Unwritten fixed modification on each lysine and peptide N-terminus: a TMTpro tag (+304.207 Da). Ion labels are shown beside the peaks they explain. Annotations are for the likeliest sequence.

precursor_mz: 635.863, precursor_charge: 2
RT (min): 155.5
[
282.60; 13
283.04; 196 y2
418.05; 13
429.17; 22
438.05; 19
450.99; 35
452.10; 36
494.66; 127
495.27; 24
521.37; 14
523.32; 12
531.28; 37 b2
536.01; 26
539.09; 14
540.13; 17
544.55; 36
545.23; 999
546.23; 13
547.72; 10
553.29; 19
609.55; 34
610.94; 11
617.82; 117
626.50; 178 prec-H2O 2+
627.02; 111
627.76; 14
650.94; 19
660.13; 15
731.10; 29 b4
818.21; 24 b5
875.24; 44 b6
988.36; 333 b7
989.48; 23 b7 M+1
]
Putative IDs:
1. ILEASGLTY (confidence 99%)
Modifications: only the fixed ones
Calculated monoisotopic mass: 1269.7141 Da
Explained intensity: 33%
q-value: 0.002
Neutral mass: 1269.711 Da
Termini: one end was not made by the enzyme

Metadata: Source species: Bacillus phage SPO1. The study asks which proteins in Bacillus phage SPO1-infected cell lysate bind the bacterial immune signal 3′3′-cGAMP, as part of discovering the anti-CBASS protein Acb4. Lysates were incubated with buffer, 3′3′-cGAMP or 3′3′-cGG, heated across a temperature gradient, and the soluble proteins were compared by TMT-multiplexed proteome integral solubility alteration (PISA) proteomics. Experimental condition: material: phage-infected cell lysate; extract: soluble protein after heat treatment (PISA); multiplexed conditions: buffer control, 3′3′-cGAMP 200 µM, 3′3′-cGG 200 µM; heat gradient 48–58 °C. Digestion enzyme: trypsin. The instrument in this experiment was Orbitrap Eclipse; ions were fragmented by CID. Expect fragment mass errors of up to 0.5 m/z.